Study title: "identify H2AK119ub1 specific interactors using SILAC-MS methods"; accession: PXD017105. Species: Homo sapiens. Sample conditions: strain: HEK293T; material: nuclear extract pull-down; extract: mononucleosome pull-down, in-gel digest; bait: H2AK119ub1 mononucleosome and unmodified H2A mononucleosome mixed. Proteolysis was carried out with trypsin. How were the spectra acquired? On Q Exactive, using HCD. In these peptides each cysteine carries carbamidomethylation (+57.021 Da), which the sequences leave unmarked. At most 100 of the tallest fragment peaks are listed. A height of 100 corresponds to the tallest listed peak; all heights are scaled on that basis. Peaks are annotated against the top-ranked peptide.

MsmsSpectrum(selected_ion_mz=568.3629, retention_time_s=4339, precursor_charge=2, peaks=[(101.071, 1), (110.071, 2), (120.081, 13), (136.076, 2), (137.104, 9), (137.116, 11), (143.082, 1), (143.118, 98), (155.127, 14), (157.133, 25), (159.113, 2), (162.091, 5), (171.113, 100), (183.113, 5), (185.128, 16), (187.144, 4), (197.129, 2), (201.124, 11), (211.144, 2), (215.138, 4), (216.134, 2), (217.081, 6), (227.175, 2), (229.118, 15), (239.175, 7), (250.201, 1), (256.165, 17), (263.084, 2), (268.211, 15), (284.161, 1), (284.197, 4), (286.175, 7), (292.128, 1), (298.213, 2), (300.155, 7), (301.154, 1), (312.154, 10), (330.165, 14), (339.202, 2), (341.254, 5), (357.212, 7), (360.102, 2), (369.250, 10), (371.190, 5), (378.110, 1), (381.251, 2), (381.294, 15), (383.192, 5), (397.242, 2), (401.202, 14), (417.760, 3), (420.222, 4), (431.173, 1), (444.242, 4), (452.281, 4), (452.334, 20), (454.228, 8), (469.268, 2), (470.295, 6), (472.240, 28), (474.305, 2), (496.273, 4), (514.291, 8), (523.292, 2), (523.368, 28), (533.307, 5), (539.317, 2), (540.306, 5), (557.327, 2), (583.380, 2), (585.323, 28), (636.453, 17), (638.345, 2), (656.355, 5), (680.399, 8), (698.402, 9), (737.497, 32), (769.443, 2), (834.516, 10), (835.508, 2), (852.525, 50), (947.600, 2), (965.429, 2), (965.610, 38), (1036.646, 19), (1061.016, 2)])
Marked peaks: 155.127: y1, 268.211: y2, 381.294: y3, 452.334: y4, 523.368: y5, 636.453: y6, 737.497: y7, 369.250: y7++, 852.525: y8, 965.610: y9, 1036.646: y10, 171.113: b2, 284.197: b3, 137.116: y1-H2O, 250.201: y2-H2O, 834.516: y8-H2O, 835.508: y8-NH3, 417.760: y8-H2O++, 947.600: y9-H2O, 474.305: y9-H2O++, 143.118: a2, 143.082: internal-AA, 157.133: internal-AL-CO, 185.128: internal-AL, 187.144: internal-TL-CO, 197.129: internal-TL-H2O, 201.124: internal-LD-CO, 215.138: internal-TL, 217.081: internal-DT, 227.175: internal-LL, 229.118: internal-LD, 256.165: internal-LAA, 286.175: internal-TLA, 298.213: internal-ALL, 300.155: internal-ALD, 312.154: internal-LDT-H2O, 330.165: internal-LDT, 357.212: internal-TLAA, 401.202: internal-ALDT
Best hit: VALDTLAALLK[+8.0142]
Probability: 99%
Not ruled out: none in contention
Calculated mass: 1134.7104 Da; Mass error: +0.8 ppm; Share of listed intensity explained: 75%; Cleavages seen: 10 of 10; From protein: Cytosolic carboxypeptidase 1 (AGTPBP1, Q9UPW5); Stretches of unproven order: none